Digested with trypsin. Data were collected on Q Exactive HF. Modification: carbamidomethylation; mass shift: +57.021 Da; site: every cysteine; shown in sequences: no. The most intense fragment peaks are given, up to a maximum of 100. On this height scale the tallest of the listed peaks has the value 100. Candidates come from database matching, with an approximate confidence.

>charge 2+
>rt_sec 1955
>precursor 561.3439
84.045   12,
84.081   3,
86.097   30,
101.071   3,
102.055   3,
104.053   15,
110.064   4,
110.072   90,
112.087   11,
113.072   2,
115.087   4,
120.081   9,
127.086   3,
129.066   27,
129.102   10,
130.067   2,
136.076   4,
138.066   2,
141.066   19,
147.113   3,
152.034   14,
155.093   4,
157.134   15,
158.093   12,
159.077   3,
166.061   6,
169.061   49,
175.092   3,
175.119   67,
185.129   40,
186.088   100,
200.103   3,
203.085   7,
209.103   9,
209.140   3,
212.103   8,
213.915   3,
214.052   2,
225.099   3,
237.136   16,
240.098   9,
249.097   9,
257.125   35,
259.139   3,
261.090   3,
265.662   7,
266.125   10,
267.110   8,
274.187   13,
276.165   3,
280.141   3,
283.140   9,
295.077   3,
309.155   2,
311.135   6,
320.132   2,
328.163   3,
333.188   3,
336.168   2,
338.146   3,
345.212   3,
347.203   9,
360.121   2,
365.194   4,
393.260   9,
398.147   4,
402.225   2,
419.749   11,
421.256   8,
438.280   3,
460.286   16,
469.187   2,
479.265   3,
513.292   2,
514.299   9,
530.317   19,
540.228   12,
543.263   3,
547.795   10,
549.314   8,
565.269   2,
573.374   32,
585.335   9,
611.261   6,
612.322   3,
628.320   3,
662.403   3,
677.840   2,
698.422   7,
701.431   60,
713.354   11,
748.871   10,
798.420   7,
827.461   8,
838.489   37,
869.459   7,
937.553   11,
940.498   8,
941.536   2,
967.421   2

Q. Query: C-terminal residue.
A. R, arginine.

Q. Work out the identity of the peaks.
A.
y1	175.119
y2	276.165
y3	347.203
y4	460.286
y5	573.374
y6	701.431
y7	838.489
y7²⁺	419.749
y8	937.553
b2	185.129
b4	421.256
b5	549.314
b6	662.403
y1-NH3	158.093
y2-NH3	259.139
a2	157.134
a4	393.260
internal-VH-CO	209.140
internal-VH	237.136
internal-HQ	266.125
internal-VHQ	365.194
imm. Q-NH3	84.045
imm. L/I	86.097
imm. Q	101.071
imm. H	110.072
imm. R-NH3	112.087

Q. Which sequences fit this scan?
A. LAVHQLLATR - very strong, 99%

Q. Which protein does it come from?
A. Transcription antitermination factor NusB (PWF71_08155, A0AAJ6ARH7, Microbacterium maritypicum), residues 119 to 128; number of other genes with the same peptide: 3.